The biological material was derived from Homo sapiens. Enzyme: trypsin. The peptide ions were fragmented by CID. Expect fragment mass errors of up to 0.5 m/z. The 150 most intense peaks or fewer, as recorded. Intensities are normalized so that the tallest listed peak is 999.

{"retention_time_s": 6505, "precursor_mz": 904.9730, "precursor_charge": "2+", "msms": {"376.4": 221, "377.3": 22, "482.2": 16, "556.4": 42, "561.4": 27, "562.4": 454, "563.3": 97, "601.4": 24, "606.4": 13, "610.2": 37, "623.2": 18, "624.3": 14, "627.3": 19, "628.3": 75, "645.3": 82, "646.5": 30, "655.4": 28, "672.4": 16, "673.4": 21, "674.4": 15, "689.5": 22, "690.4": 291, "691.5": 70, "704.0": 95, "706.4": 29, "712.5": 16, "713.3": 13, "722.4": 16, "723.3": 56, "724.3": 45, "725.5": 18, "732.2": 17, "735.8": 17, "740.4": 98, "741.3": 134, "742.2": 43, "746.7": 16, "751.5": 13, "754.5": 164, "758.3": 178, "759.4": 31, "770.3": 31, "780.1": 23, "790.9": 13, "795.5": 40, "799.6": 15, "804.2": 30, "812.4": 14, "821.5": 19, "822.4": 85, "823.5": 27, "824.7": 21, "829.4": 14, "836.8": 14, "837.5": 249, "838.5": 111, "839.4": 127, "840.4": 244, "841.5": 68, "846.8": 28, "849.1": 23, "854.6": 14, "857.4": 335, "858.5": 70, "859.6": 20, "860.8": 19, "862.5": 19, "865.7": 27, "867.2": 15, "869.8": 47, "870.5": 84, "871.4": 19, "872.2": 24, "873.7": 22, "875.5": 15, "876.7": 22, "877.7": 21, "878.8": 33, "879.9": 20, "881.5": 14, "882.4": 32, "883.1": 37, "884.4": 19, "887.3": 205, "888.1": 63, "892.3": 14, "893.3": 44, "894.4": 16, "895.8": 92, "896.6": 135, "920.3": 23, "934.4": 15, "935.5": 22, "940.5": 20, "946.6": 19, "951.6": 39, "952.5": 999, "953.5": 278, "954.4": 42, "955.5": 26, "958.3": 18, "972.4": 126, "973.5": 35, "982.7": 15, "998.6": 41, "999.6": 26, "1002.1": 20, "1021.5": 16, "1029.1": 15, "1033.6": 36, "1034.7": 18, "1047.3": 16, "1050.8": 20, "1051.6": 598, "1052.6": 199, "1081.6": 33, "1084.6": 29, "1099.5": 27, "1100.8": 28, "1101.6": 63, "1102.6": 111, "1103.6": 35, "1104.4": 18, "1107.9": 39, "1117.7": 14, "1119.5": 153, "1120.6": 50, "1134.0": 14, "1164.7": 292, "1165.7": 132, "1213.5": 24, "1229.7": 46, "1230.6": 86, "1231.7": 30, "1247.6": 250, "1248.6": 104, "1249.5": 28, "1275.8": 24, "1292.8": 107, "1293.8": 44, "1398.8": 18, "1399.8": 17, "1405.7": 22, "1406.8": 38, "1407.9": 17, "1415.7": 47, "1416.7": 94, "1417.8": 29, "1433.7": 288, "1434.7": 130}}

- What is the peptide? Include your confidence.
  {"SDVTNQLVDFQWK(tmt)": "99%"}

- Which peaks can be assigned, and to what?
  y1 at 376.4, y2 at 562.4, y3 at 690.4, y4 at 837.5, y5 at 952.5, y6 at 1051.6, y7 at 1164.7, y8 at 1292.8, y9 at 1406.8, y9^2 at 704.0, y10^2 at 754.5, b6 at 645.3, b7 at 758.3, b8 at 857.4, b9 at 972.4, b10 at 1119.5, b11 at 1247.6, b12 at 1433.7, y3-NH3 at 673.4, y5-NH3 at 935.5, y6-H2O at 1033.6, b6-NH3 at 628.3, b7-H2O at 740.4, b7-NH3 at 741.3, b8-H2O at 839.4, b8-NH3 at 840.4, b10-H2O at 1101.6, b10-NH3 at 1102.6, b11-NH3 at 1230.6, b12-H2O at 1415.7, b12-NH3 at 1416.7, a12 at 1405.7, p-H2O^2 at 895.8, y1 13C at 377.3, y2 13C at 563.3, b6 13C at 646.5, y3 13C at 691.5, b7-NH3 13C at 742.2, b7 13C at 759.4, y4 13C at 838.5, b8-NH3 13C at 841.5, b8 13C at 858.5, y5 13C at 953.5, b9 13C at 973.5, y6-H2O 13C at 1034.7, y6 13C at 1052.6, b10-NH3 13C at 1103.6, b10 13C at 1120.6, y7 13C at 1165.7, b11-NH3 13C at 1231.7, b11 13C at 1248.6, y8 13C at 1293.8, y9 13C at 1407.9, b12-NH3 13C at 1417.8, b12 13C at 1434.7

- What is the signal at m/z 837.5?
  The peak at m/z 837.5 is assigned to y4, which represents the last 4 residues (FQWK), charge 1+.